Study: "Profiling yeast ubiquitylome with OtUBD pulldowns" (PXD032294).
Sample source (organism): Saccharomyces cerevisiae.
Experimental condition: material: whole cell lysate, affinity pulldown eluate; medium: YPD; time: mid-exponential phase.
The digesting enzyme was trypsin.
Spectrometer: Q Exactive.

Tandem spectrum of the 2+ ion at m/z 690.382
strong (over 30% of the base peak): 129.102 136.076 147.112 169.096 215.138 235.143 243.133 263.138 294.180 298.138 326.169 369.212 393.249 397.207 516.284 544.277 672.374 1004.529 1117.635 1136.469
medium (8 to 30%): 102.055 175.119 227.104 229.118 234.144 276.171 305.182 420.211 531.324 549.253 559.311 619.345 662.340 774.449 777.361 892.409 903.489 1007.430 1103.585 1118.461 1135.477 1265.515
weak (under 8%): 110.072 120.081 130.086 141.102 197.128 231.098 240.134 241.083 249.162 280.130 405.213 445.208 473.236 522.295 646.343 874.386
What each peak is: 175.12 -> y1, 531.32 -> y4, 646.34 -> y5, 774.45 -> y6, 903.49 -> y7, 1004.53 -> y8, 1117.64 -> y9, 559.31 -> y9²⁺, 263.14 -> b2, 235.14 -> a2, 102.06 -> imm E, 136.08 -> imm Y
What it could be:
* YVITEKDKIDR - very strong, 99%
Modifications: none | Chemical formula: C61H102N16O20 | Cleavages seen: 7 of 10 | Source protein: Coatomer subunit alpha (COP1, P53622) | Protein positions: 1173-1183 | Taxon: Saccharomyces cerevisiae | Residues the ladder does not order: Y1-V2, K8-D10